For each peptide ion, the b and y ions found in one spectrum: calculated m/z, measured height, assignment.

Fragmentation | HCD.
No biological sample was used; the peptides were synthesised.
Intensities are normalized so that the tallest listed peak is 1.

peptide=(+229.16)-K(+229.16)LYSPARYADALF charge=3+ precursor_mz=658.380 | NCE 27
(166.0863 : 1.00) "y1" / (279.1703 : 0.29) "y2" / (294.2177 : 0.32) "b1^2" / (350.7597 : 0.42) "b2^2" / (432.2914 : 0.68) "b3^2"
(475.8074 : 0.58) "b4^2" / (559.8524 : 0.06) "b6^2" / (587.4281 : 0.06) "b1" / (637.9029 : 0.06) "b7^2" / (754.9531 : 0.03) "b9^2"
(812.4666 : 0.39) "b10^2" / (847.9852 : 0.68) "b11^2" / (904.5272 : 0.71) "b12^2" / (1023.5258 : 0.16) "y9" / (1110.5579 : 0.13) "y10"
(1273.6212 : 0.06) "y11" / (1386.7052 : 0.03) "y12"

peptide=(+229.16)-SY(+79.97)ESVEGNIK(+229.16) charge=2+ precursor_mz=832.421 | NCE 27
(317.2022 : 0.15) "b1" / (376.2757 : 1.00) "y1" / (489.3598 : 0.23) "y2" / (560.2319 : 0.07) "b2" / (603.4027 : 0.11) "y3"
(660.4242 : 0.75) "y4" / (689.2745 : 0.30) "b3" / (776.3065 : 0.09) "b4" / (789.4668 : 0.46) "y5" / (875.3749 : 0.26) "b5"
(888.5352 : 0.16) "y6" / (975.5672 : 0.32) "y7" / (1004.4175 : 0.58) "b6" / (1061.4390 : 0.06) "b7" / (1175.4819 : 0.15) "b8"
(1288.5660 : 0.34) "b9" / (1347.6395 : 0.06) "y9"

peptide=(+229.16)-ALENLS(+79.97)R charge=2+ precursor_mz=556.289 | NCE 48
(175.1190 : 0.66) "y1" / (301.2073 : 1.00) "b1" / (414.2914 : 0.67) "b2" / (543.3340 : 0.67) "b3" / (657.3769 : 0.27) "b4"

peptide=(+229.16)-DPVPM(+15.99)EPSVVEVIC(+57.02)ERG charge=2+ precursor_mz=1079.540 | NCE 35
(232.1404 : 0.06) "y2" / (345.1971 : 1.00) "b1" / (361.1830 : 0.03) "y3" / (442.2499 : 0.32) "b2" / (521.2137 : 0.05) "y4"
(541.3184 : 0.64) "b3" / (622.8188 : 0.02) "y11^2" / (634.2977 : 0.05) "y5" / (638.3711 : 0.01) "b4" / (733.3661 : 0.12) "y6"
(785.4065 : 0.02) "b5" / (809.3842 : 0.04) "y14^2" / (862.4088 : 0.05) "y7" / (914.4491 : 0.03) "b6" / (961.4772 : 0.07) "y8"
(1060.5455 : 0.04) "y9" / (1147.5776 : 0.02) "y10" / (1244.6304 : 0.34) "y11" / (1373.6730 : 0.06) "y12" / (1617.7611 : 0.05) "y14"
(1813.8823 : 0.02) "y16"

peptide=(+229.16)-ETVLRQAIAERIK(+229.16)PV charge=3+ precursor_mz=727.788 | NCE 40
(215.1390 : 1.00) "y2" / (343.2441 : 0.17) "y4^2" / (359.2128 : 0.63) "b1" / (414.7607 : 0.80) "b5^2" / (421.2947 : 0.70) "y5^2"
(460.2605 : 0.60) "b2" / (478.7899 : 0.20) "b6^2" / (514.3085 : 0.20) "b7^2" / (559.3289 : 0.83) "b3" / (572.3969 : 0.77) "y3"
(613.3951 : 0.23) "y9^2" / (670.8904 : 0.43) "b10^2" / (672.4130 : 0.77) "b4" / (677.4244 : 0.33) "y10^2" / (685.4810 : 0.63) "y4"
(748.9410 : 0.63) "b11^2" / (812.0170 : 0.27) "y12^2" / (841.5821 : 0.27) "y5" / (861.5512 : 0.30) "y13^2" / (912.0751 : 0.60) "y14^2"
(956.5726 : 0.20) "b6" / (1027.6097 : 0.23) "b7" / (1154.7458 : 0.23) "y8" / (1225.7830 : 0.27) "y9" / (1340.7736 : 0.33) "b10"
(1353.8416 : 0.37) "y10"

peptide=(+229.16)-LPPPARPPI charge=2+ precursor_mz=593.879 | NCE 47
(229.1547 : 0.75) "y2" / (325.7029 : 0.13) "y6^2" / (326.2074 : 0.92) "y3" / (343.2543 : 1.00) "b1" / (374.2292 : 0.12) "y7^2"
(431.2790 : 0.03) "b6^2" / (440.3070 : 0.16) "b2" / (482.3085 : 0.07) "y4" / (553.3456 : 0.07) "y5" / (650.3984 : 0.41) "y6"
(705.4497 : 0.04) "b5" / (747.4512 : 0.30) "y7" / (844.5040 : 0.64) "y8"

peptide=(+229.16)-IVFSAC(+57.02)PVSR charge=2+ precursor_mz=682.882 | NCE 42
(175.1190 : 0.69) "y1" / (262.1510 : 0.13) "y2" / (343.2543 : 1.00) "b1" / (361.2194 : 0.04) "y3" / (442.3227 : 0.51) "b2"
(458.2722 : 0.32) "y4" / (589.3911 : 0.25) "b3" / (618.3028 : 0.11) "y5" / (676.4232 : 0.39) "b4" / (689.3399 : 0.08) "y6"
(747.4603 : 0.42) "b5" / (776.3719 : 0.20) "y7" / (907.4909 : 0.28) "b6" / (923.4404 : 0.25) "y8" / (1022.5088 : 0.41) "y9"
(1190.6440 : 0.07) "b9"

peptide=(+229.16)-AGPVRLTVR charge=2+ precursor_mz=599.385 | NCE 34
(175.1190 : 1.00) "y1" / (274.1874 : 0.07) "y2" / (301.2073 : 0.25) "b1" / (355.7292 : 0.13) "b5^2" / (358.2288 : 0.29) "b2"
(375.2350 : 0.04) "y3" / (412.2712 : 0.03) "b6^2" / (420.7743 : 0.02) "y7^2" / (449.2851 : 0.07) "y8^2" / (455.2816 : 0.05) "b3"
(462.7950 : 0.08) "b7^2" / (488.3191 : 0.10) "y4" / (512.3292 : 0.09) "b8^2" / (554.3500 : 0.21) "b4" / (644.4202 : 0.02) "y5"
(710.4510 : 0.04) "b5" / (823.5352 : 0.08) "b6" / (840.5414 : 0.06) "y7" / (897.5629 : 0.08) "y8" / (924.5828 : 0.06) "b7"

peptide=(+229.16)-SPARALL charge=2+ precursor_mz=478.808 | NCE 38
(132.1019 : 0.28) "y1" / (245.1860 : 0.24) "y2" / (317.2022 : 0.78) "b1" / (321.2003 : 1.00) "b4^2" / (356.7188 : 0.35) "b5^2"
(413.2608 : 0.36) "b6^2" / (414.2550 : 0.12) "b2" / (472.3242 : 0.08) "y4" / (485.2921 : 0.47) "b3" / (543.3613 : 0.07) "y5"
(640.4141 : 0.72) "y6"

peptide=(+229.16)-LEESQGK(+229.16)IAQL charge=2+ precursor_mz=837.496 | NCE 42
(132.1019 : 0.02) "y1" / (260.1605 : 0.02) "y2" / (343.2543 : 0.64) "b1" / (472.2969 : 0.76) "b2" / (601.3395 : 0.64) "b3"
(601.8508 : 0.51) "y9^2" / (615.8583 : 1.00) "b7^2" / (672.4004 : 0.34) "b8^2" / (688.3715 : 0.26) "b4" / (707.9189 : 0.21) "b9^2"
(771.9482 : 0.10) "b10^2" / (801.5396 : 0.06) "y5" / (816.4301 : 0.32) "b5" / (858.5610 : 0.18) "y6" / (873.4515 : 0.30) "b6"
(986.6196 : 0.05) "y7" / (1202.6942 : 0.09) "y9" / (1230.7095 : 0.05) "b7" / (1331.7368 : 0.03) "y10"